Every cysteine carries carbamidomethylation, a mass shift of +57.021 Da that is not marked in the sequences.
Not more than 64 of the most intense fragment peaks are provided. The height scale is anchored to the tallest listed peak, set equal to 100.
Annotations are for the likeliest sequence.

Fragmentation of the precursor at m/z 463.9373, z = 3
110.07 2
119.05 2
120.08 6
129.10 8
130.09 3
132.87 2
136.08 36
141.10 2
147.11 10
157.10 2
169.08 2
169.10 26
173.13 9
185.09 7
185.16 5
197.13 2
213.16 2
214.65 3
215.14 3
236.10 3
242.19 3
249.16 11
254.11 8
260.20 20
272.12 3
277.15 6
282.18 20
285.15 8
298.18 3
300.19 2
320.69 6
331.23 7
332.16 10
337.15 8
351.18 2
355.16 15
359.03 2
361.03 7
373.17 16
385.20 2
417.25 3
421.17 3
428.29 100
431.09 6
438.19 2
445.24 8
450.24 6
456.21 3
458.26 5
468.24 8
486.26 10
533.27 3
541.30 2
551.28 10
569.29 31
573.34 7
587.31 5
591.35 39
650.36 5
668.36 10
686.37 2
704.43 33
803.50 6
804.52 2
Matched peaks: 147.11 (y1) | 260.20 (y2) | 331.23 (y3) | 428.29 (y4) | 214.65 (y4++) | 591.35 (y5) | 704.43 (y6) | 803.50 (y7) | 185.09 (b2) | 272.12 (b3) | 373.17 (b4) | 486.26 (b5) | 587.31 (b6) | 686.37 (b7) | 129.10 (y1-H2O) | 130.09 (y1-NH3) | 242.19 (y2-H2O) | 254.11 (b3-H2O) | 355.16 (b4-H2O) | 468.24 (b5-H2O) | 569.29 (b6-H2O) | 668.36 (b7-H2O) | 157.10 (a2) | 458.26 (parent-NH3+++) | 141.10 (internal PA-CO) | 169.10 (internal PA) | 185.16 (internal VL-CO) | 197.13 (internal TL-H2O) | 213.16 (internal VL) | 215.14 (internal TL) | 249.16 (internal LY-CO) | 277.15 (internal LY) | 282.18 (internal PAL) | 332.16 (internal YPA) | 445.24 (internal LYPA) | 136.08 (Y immonium)
Putative peptide: PSSTLTVLYPALK
ID confidence: 99%
Precursor mass error: -1.0 ppm
Share of listed intensity explained: 81%
Backbone bonds with an ion: 11 of 12
Precursor neutral mass: 1388.790 Da
Order not shown by the fragments: P1-S2

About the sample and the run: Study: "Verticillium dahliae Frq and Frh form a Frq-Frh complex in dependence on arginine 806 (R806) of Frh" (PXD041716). The sample material stems from Verticillium dahliae JR2. The sample: strain: JR2; material: mycelium; medium: simulated xylem medium; time: 2 days; extract: GFP pull-down eluate. The protease here was trypsin. Instrument of acquisition: Q Exactive HF. Processing: isotope clusters collapsed and converted to charge 1; other peaks left as measured.